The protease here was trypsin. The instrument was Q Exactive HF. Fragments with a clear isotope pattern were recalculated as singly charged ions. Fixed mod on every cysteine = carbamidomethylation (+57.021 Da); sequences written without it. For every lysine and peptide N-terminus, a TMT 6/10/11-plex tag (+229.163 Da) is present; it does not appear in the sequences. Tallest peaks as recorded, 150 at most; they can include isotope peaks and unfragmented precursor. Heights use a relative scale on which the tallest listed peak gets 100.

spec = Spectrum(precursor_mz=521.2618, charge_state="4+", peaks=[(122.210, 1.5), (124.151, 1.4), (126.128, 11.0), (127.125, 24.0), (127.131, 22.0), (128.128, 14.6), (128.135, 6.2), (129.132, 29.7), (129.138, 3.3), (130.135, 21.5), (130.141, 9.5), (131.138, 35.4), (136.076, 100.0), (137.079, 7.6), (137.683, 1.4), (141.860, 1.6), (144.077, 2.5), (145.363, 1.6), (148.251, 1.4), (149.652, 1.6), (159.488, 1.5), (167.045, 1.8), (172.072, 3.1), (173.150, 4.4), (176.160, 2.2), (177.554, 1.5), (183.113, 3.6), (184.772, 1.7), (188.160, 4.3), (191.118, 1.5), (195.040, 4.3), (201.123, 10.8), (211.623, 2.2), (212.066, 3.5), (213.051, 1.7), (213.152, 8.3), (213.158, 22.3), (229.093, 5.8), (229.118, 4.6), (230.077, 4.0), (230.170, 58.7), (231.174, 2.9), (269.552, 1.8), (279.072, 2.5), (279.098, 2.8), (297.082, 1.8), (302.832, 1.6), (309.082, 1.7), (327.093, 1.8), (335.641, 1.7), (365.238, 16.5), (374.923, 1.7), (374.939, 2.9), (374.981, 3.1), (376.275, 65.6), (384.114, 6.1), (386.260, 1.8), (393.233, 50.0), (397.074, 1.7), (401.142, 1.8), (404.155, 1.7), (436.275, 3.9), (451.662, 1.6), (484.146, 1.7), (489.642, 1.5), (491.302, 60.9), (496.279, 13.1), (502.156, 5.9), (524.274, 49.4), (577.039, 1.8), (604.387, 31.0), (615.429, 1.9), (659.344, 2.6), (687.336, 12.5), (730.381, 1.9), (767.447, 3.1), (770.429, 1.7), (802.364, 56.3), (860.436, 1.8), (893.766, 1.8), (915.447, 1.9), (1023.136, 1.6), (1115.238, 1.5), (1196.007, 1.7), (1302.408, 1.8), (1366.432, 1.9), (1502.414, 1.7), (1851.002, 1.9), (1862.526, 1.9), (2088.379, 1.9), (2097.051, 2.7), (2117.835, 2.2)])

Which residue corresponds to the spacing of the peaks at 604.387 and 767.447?
A difference of 163.060 is observed; it matches tyrosine (Y), residue mass 163.063.

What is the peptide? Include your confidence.
YMYDIDNNGYLDK 99%

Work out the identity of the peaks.
376.275 [y1], 491.302 [y2], 604.387 [y3], 767.447 [y4], 393.233 [b1], 524.274 [b2], 687.336 [b3], 802.364 [b4], 915.447 [b5], 365.238 [a1], 496.279 [a2], 659.344 [a3], 144.077 [internal-NG-CO], 172.072 [internal-NG], 201.123 [internal-DI-CO], 229.093 [internal-NN], 229.118 [internal-DI], 230.077 [internal-DN], 279.098 [internal-YD], 401.142 [internal-DNNG], 136.076 [imm Y], 230.170 [whole tag], 126.128 [reporter], 127.125 [reporter], 127.131 [reporter], 128.128 [reporter], 128.135 [reporter], 129.132 [reporter], 129.138 [reporter], 130.135 [reporter], 130.141 [reporter], 131.138 [reporter], 137.079 [imm Y M+1], 231.174 [whole tag M+1]

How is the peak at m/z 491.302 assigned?
At m/z 491.302 the ion is y2, which denotes the last 2 residues (DK), charge 1+.